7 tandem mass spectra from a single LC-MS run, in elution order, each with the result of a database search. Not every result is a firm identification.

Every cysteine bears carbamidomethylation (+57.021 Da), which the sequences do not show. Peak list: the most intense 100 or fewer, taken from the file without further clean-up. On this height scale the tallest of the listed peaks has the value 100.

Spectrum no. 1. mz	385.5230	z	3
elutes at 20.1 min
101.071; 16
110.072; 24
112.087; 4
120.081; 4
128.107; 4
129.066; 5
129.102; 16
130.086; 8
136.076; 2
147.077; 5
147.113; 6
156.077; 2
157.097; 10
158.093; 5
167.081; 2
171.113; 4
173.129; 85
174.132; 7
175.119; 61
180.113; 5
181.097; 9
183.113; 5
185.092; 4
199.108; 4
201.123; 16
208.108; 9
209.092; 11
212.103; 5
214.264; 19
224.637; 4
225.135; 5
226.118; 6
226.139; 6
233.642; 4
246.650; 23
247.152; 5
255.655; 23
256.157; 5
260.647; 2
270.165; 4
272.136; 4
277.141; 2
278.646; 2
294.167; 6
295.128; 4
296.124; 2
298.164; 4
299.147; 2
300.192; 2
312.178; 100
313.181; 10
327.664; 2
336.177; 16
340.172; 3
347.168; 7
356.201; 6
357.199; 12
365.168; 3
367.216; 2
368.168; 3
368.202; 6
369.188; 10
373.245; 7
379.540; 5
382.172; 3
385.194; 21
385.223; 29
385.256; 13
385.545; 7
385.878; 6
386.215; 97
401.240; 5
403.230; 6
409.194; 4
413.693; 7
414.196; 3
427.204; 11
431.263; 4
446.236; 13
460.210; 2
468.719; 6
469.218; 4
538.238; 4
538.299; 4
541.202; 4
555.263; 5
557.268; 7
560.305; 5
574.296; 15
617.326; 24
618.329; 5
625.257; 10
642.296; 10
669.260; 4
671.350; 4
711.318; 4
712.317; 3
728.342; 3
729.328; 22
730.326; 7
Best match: SLQPSSQN[+0.9840]HR
How sure: confident, 99%
Calculated monoisotopic mass: 1153.5476 Da; Precursor mass error: -0.4 ppm; Intensity explained: 43%; Precursor neutral mass: 1153.547 Da
What each peak is:
  312.178 y2
  173.129 a2
  175.119 y1
  110.072 imm H
  729.328 y6
  101.071 imm Q
  201.123 b2
  427.204 y3
  642.296 y5
  313.181 y2 13C
  157.097 internal-PS-CO
  413.693 y7 2+
  174.132 a2 13C
  730.326 y6 13C
  294.167 y2-H2O
  468.719 y8-H2O 2+
  226.118 internal-QP
  555.263 y4
  183.113 b2-H2O
  158.093 y1-NH3
  538.238 y4-NH3
  185.092 internal-PS
  469.218 y8-H2O 2+ 13C
  409.194 y3-H2O
  112.087 imm R-NH3
  365.168 y6 2+
  414.196 y7 2+ 13C
  167.081 internal-PS-H2O

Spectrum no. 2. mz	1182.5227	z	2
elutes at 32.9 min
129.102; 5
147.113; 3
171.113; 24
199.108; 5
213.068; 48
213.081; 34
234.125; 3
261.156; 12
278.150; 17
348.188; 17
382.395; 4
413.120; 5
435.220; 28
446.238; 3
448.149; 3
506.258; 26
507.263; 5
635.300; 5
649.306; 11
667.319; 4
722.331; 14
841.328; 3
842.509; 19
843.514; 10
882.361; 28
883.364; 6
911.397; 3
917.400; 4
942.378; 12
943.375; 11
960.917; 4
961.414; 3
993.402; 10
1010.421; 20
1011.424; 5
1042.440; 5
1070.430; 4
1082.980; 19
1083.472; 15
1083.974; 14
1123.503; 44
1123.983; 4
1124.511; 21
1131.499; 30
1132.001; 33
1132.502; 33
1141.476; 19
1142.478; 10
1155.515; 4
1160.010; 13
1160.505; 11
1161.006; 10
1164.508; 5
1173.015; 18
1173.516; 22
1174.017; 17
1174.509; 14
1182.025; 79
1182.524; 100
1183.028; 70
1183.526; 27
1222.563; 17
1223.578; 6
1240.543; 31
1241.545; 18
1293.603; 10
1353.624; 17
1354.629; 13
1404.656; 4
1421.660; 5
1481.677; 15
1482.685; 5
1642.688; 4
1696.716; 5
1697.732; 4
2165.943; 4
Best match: TPPFSHCDQAVLQCSEASSNK via the M+1 peak
How sure: confident, 99%
Calculated monoisotopic mass: 2362.0318 Da; Intensity explained: 82%; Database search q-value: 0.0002; Precursor neutral mass: 2363.031 Da (M+1 peak)
What each peak is:
  1182.524 precursor 2+ 13C
  1182.025 precursor 2+
  1183.028 precursor 2+ 13C2
  1123.503 y10
  1132.502 y20 2+ 13C2
  1132.001 y20 2+ 13C
  1240.543 b11
  1131.499 y20 2+
  882.361 y8
  435.220 y4
  1183.526 precursor 2+ 13C3
  506.258 y5
  171.113 a2
  1173.516 precursor-H2O 2+ 13C
  1124.511 y10 13C
  1010.421 y9
  1082.980 y19 2+
  1141.476 b10
  1173.015 precursor-H2O 2+
  1241.545 b11 13C
  278.150 b3-H2O
  348.188 y3
  1222.563 y11
  1353.624 b12
  1174.017 precursor-H2O 2+ 13C2
  1481.677 b13
  722.331 y7
  1174.509 precursor-H2O 2+ 13C3
  1354.629 b12 13C
  261.156 y2
  942.378 b8
  649.306 b6-H2O
  943.375 b8 13C
  993.402 y9-NH3
  1293.603 y12
  1142.478 b10 13C
  883.364 y8 13C
  1421.660 y13
  1696.716 y15
  199.108 b2
  1042.440 a9
  507.263 y5 13C
  129.102 y1-H2O
  1011.424 y9 13C
  1482.685 b13 13C
  635.300 y6
  413.120 internal-HCD
  667.319 b6
  1697.732 y15 13C
  1070.430 b9
  960.917 y17 2+
  917.400 y16 2+
  1404.656 y13-NH3
  448.149 internal-CSEA
  147.113 y1
  961.414 y17 2+ 13C

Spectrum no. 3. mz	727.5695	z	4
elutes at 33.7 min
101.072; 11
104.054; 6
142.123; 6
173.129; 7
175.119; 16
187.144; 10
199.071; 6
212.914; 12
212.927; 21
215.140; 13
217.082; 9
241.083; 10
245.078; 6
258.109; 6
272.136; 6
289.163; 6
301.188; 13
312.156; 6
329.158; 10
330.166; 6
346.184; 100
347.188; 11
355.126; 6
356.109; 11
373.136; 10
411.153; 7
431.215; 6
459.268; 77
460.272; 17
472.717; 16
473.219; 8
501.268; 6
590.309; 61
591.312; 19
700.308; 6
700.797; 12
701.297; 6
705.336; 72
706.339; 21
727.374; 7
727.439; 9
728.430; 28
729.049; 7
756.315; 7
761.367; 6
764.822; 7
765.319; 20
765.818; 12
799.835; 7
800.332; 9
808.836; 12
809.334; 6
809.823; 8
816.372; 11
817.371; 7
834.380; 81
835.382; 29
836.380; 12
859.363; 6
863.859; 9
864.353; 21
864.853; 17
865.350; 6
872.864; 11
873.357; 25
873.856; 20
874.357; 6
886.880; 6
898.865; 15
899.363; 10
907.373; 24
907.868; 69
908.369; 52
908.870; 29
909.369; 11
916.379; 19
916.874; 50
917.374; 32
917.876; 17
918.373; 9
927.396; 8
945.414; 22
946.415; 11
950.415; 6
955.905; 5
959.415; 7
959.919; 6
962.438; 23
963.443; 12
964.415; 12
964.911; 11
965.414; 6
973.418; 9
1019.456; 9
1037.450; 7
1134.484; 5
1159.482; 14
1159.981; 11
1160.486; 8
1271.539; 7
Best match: LTDTSKDEEN[+0.9840]HEESESLQEDMLGNR
How sure: confident, 99%
Calculated monoisotopic mass: 2906.2360 Da; Precursor mass error: +4.4 ppm; Intensity explained: 82%; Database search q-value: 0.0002; Precursor neutral mass: 2906.249 Da
What each peak is:
  346.184 y3
  834.380 y7
  459.268 y4
  705.336 y6
  907.868 b16-H2O 2+
  590.309 y5
  908.369 b16-H2O 2+ 13C
  916.874 b16 2+
  917.374 b16 2+ 13C
  908.870 b16-H2O 2+ 13C2
  835.382 y7 13C
  873.357 b15 2+
  962.438 y8
  945.414 y8-NH3
  864.353 b15-H2O 2+
  706.339 y6 13C
  873.856 b15 2+ 13C
  765.319 b13 2+
  591.312 y5 13C
  460.272 y4 13C
  864.853 b15-H2O 2+ 13C
  917.876 b16 2+ 13C2
  175.119 y1
  472.717 y8-H2O 2+
  1159.482 b20 2+
  215.140 b2
  808.836 b14 2+
  963.443 y8 13C
  964.415 b17-H2O 2+
  765.818 b13 2+ 13C
  700.797 b12 2+
  836.380 y7 13C2
  816.372 y7-H2O
  101.072 imm Q
  1159.981 b20 2+ 13C
  347.188 y3 13C
  964.911 b17-H2O 2+ 13C
  946.415 y8-NH3 13C
  909.369 b16-H2O 2+ 13C3
  187.144 a2
  329.158 y3-NH3
  373.136 internal-QED
  1019.456 b9
  973.418 b17 2+
  217.082 internal-TD
  918.373 b16 2+ 13C3
  800.332 b14-H2O 2+ 13C
  473.219 y8-H2O 2+ 13C
  1160.486 b20 2+ 13C2
  1271.539 b11
  799.835 b14-H2O 2+
  1037.450 b18 2+
  756.315 b13-H2O 2+
  817.371 y7-H2O 13C
  761.367 b7
  104.054 imm M
  258.109 internal-QE
  431.215 b4
  199.071 internal-TD-H2O
  289.163 y2
  965.414 b17-H2O 2+ 13C2
  865.350 b15-H2O 2+ 13C2
  272.136 y2-NH3
  809.334 b14 2+ 13C
  330.166 b3
  701.297 b12 2+ 13C
  355.126 internal-QED-H2O
  312.156 b3-H2O
  874.357 b15 2+ 13C2
  245.078 internal-DE
  1134.484 b10

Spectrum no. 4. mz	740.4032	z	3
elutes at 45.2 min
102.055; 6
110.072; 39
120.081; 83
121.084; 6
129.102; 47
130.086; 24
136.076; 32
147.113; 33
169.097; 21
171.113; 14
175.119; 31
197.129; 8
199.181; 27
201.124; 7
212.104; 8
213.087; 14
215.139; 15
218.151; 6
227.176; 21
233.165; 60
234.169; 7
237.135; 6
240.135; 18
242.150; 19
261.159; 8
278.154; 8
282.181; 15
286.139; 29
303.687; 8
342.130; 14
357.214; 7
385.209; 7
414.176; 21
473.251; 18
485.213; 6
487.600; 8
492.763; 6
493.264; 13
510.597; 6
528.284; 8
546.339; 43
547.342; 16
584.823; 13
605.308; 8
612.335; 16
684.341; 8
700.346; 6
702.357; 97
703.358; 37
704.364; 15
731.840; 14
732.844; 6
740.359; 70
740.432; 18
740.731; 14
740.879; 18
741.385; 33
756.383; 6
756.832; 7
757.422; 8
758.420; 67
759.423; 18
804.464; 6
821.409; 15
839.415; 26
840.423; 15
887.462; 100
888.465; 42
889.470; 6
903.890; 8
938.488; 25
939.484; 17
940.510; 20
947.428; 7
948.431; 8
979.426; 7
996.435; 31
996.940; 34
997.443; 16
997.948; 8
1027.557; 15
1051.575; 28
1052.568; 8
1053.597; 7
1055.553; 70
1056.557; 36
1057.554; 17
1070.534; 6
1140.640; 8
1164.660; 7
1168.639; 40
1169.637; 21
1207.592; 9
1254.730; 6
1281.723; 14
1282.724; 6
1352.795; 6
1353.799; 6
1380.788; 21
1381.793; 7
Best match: RYILPDEPAIIVHPNW[+15.9949]AAK
How sure: leaning, 70%
Precursor neutral mass: 2218.188 Da
What each peak is:
  887.462 b7
  702.357 y6
  1055.553 b9
  758.420 b6
  129.102 y1-H2O
  546.339 b4
  888.465 b7 13C
  1168.639 b10
  110.072 imm H
  703.358 y6 13C
  1056.557 b9 13C
  147.113 y1
  136.076 imm Y
  1051.575 y9
  199.181 internal-IL-CO
  839.415 y7
  938.488 y8
  130.086 y1-NH3
  169.097 internal-PA
  227.176 internal-IL
  1380.788 b12
  414.176 internal-PNW[+15.9949]
  1169.637 b10 13C
  473.251 y4-H2O
  759.423 b6 13C
  939.484 y8 13C
  1057.554 b9 13C2
  547.342 b4 13C
  840.423 y7 13C
  704.364 y6 13C2
  1027.557 a9
  282.181 internal-PAI
  1281.723 b11
  342.130 internal-PDE
  213.087 internal-PD
  584.823 b10 2+
  605.308 y5
  212.104 internal-PN
  1140.640 a10
  528.284 b9 2+
  1381.793 b12 13C
  201.124 y2-NH3
  1164.660 y10
  492.763 b8 2+
  889.470 b7 13C2
  1282.724 b11 13C
  1352.795 a12
  1353.799 a12 13C
  218.151 y2
  485.213 internal-PNW[+15.9949]A
  237.135 internal-VH
  102.055 imm E

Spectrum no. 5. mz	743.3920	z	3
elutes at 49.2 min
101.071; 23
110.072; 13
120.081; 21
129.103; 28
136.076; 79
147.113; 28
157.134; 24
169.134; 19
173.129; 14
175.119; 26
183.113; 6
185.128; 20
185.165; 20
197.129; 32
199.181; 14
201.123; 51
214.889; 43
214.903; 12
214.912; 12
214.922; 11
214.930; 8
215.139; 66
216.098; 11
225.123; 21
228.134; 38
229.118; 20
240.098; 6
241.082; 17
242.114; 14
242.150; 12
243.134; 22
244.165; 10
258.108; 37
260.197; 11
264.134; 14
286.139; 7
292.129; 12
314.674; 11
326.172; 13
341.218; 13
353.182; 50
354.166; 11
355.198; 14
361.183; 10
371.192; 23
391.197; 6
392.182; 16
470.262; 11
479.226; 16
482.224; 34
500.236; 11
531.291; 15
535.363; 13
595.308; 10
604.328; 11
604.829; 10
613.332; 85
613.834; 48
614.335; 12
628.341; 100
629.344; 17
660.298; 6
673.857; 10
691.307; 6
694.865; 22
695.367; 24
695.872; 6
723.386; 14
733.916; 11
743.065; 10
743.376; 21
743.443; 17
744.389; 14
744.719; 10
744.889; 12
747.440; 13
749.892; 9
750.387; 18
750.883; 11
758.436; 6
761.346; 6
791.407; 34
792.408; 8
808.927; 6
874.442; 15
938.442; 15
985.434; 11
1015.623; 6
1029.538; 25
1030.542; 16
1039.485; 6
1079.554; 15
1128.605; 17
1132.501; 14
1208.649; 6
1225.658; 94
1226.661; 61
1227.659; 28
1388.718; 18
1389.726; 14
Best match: ELQELVQYPVEH[+15.9949]PDKFLK
How sure: fairly confident, 90%
Calculated monoisotopic mass: 2227.1525 Da; Precursor mass error: +0.8 ppm; Intensity explained: 64%; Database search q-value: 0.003; Precursor neutral mass: 2227.154 Da
What each peak is:
  1225.658 y10
  613.332 y10 2+
  136.076 imm Y
  215.139 a2
  1226.661 y10 13C
  201.123 internal-VE-CO
  353.182 b3-H2O
  613.834 y10 2+ 13C
  228.134 internal-VQ
  258.108 internal-QE
  482.224 b4-H2O
  197.129 internal-PV
  147.113 y1
  1227.659 y10 13C2
  129.103 y1-H2O
  1029.538 y8
  695.367 b6-NH3
  371.192 b3
  101.071 imm Q
  694.865 y11 2+
  243.134 b2
  225.123 b2-H2O
  120.081 imm F
  229.118 internal-VE
  169.134 internal-PV-CO
  750.387 y12-NH3 2+
  1388.718 y11
  1128.605 y9
  479.226 internal-PVEH[+15.9949]
  1030.542 y8 13C
  1389.726 y11 13C
  264.134 internal-QY-CO
  326.172 internal-PVE
  535.363 y4
  341.218 internal-LVQ
  110.072 imm H
  747.440 y6
  242.150 internal-LQ
  614.335 y10 2+ 13C2
  292.129 internal-QY
  750.883 y12-NH3 2+ 13C
  604.328 y10-H2O 2+
  260.197 y2
  354.166 b3-NH3
  500.236 b4
  470.262 internal-QELV
  595.308 b5-H2O
  604.829 y10-H2O 2+ 13C
  749.892 y12-H2O 2+
  691.307 internal-PVEH[+15.9949]PD
  391.197 internal-VQY
  240.098 internal-QE-H2O

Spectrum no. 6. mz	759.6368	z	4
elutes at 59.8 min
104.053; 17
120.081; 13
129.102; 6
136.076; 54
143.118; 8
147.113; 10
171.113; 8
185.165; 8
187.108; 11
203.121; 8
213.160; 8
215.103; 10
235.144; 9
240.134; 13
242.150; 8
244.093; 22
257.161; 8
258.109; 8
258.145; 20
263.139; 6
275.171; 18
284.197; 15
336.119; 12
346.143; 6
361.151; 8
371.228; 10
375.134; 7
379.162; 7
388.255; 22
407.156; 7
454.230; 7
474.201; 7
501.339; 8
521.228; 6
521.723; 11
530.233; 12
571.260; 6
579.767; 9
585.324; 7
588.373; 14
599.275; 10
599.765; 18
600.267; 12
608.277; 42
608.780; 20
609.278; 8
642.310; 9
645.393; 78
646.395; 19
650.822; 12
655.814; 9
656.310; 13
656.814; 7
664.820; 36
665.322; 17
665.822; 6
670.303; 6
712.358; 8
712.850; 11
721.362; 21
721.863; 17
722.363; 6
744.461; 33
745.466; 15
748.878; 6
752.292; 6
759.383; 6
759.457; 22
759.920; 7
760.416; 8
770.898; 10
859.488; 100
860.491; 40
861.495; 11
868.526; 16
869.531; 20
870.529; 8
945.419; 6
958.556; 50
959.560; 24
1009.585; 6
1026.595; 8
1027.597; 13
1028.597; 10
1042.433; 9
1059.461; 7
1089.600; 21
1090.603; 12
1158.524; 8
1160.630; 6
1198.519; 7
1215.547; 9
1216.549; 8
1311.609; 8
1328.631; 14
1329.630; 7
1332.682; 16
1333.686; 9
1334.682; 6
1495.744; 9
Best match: QESKDVEENVGLIVYN[+0.9840]GAMVDVGSLLQK
How sure: fairly confident, 90%
Calculated monoisotopic mass: 3034.5169 Da; Precursor mass error: +0.4 ppm; Intensity explained: 84%; Precursor neutral mass: 3034.518 Da
What each peak is:
  859.488 y8
  645.393 y6
  136.076 imm Y
  958.556 y9
  608.277 b11 2+
  860.491 y8 13C
  664.820 b12 2+
  744.461 y7
  959.560 y9 13C
  388.255 y3
  244.093 internal-EN
  721.362 b13 2+
  1089.600 y10
  608.780 b11 2+ 13C
  258.145 y2-NH3
  646.395 y6 13C
  275.171 y2
  599.765 b11-NH3 2+
  721.863 b13 2+ 13C
  104.053 imm M
  665.322 b12 2+ 13C
  1332.682 y13
  284.197 internal-GLI
  745.466 y7 13C
  588.373 y5
  1328.631 b12
  656.310 b12-NH3 2+
  336.119 internal-YN[+0.9840]G
  600.267 b11-NH3 2+ 13C
  1090.603 y10 13C
  530.233 b9 2+
  712.850 b13-NH3 2+
  521.723 b9-NH3 2+
  861.495 y8 13C2
  187.108 internal-DV-CO
  599.275 b11-H2O 2+
  770.898 b14 2+
  147.113 y1
  215.103 internal-DV
  371.228 y3-NH3
  1495.744 y14
  1333.686 y13 13C
  1215.547 b11
  579.767 b10 2+
  1042.433 b9-NH3
  655.814 b12-H2O 2+
  235.144 internal-VY-CO
  501.339 y4
  185.165 internal-IV-CO
  213.160 internal-IV
  258.109 b2
  1311.609 b12-NH3
  143.118 internal-GL-CO
  242.150 internal-LQ
  257.161 y2-H2O
  1216.549 b11 13C
  171.113 internal-GL
  712.358 b13-H2O 2+
  609.278 b11 2+ 13C2
  1158.524 b10
  1198.519 b11-NH3
  407.156 internal-YN[+0.9840]GA
  1329.630 b12 13C
  375.134 internal-N[+0.9840]GAM
  1059.461 b9
  656.814 b12-NH3 2+ 13C
  129.102 y1-H2O
  670.303 b6-NH3
  346.143 internal-MVD
  521.228 b9-H2O 2+
  1334.682 y13 13C2
  1160.630 y11
  665.822 b12 2+ 13C2
  571.260 b10-NH3 2+
  722.363 b13 2+ 13C2
  263.139 internal-VY
  945.419 b8

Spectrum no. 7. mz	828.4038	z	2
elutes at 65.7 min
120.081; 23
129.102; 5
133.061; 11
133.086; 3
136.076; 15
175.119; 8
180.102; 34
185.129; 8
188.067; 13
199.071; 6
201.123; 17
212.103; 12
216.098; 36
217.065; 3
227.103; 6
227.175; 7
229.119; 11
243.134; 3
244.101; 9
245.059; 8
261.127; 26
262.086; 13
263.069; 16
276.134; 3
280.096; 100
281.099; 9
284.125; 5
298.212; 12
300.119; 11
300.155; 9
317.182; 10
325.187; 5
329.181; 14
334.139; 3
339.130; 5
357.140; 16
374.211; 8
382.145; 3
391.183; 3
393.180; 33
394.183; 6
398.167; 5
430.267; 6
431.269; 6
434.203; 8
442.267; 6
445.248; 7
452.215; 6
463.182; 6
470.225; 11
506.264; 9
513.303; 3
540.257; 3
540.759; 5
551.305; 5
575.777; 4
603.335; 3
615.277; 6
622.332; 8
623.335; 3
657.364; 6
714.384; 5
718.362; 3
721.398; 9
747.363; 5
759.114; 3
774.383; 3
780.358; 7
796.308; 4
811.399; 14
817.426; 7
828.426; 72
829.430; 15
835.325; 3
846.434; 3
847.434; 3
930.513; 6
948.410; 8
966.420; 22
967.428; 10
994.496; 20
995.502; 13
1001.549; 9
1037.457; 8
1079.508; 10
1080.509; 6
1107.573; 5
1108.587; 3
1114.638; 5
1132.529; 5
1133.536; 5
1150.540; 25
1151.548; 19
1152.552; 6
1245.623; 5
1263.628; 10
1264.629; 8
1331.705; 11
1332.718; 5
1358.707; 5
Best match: LGPSDYFGEIALLM[+15.9949]N
How sure: confident, 99%
Calculated monoisotopic mass: 1654.7913 Da; Precursor mass error: +1.1 ppm; Intensity explained: 51%; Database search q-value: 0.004; Precursor neutral mass: 1654.793 Da; Termini: one end was not made by the enzyme
What each peak is:
  280.096 y2
  216.098 y2-CH4SO
  393.180 y3
  1150.540 b11
  120.081 imm F
  966.420 b9
  1151.548 b11 13C
  263.069 y2-NH3
  357.140 internal-GPSD
  136.076 imm Y
  329.181 y3-CH4SO
  262.086 y2-H2O
  298.212 internal-IAL
  133.061 y1
  470.225 b5
  300.119 internal-PSD
  967.428 b9 13C
  1079.508 b10
  1263.628 b12
  300.155 internal-GEI
  506.264 y4
  281.099 y2 13C
  374.211 internal-LLM[+15.9949]
  1264.629 b12 13C
  948.410 b9-H2O
  445.248 internal-ALLM[+15.9949]
  780.358 b7
  1080.509 b10 13C
  394.183 y3 13C
  463.182 internal-PSDY
  1152.552 b11 13C2
  452.215 b5-H2O
  615.277 b6-H2O
  442.267 y4-CH4SO
  1132.529 b11-H2O
  1133.536 b11-H2O 13C
  1245.623 b12-H2O
  1358.707 b13-H2O
  334.139 internal-FGE
  513.303 y5-CH4SO

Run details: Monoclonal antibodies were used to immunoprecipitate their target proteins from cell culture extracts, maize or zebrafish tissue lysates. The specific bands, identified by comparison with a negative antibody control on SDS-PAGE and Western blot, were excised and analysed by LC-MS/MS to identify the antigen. Sample conditions: material: SDS-PAGE gel band of immunoprecipitate; treatment: immunoprecipitation with monoclonal antibody; extract: antibody pull-down, in-gel digest. Cleavage enzyme: trypsin. The fragments were produced by HCD.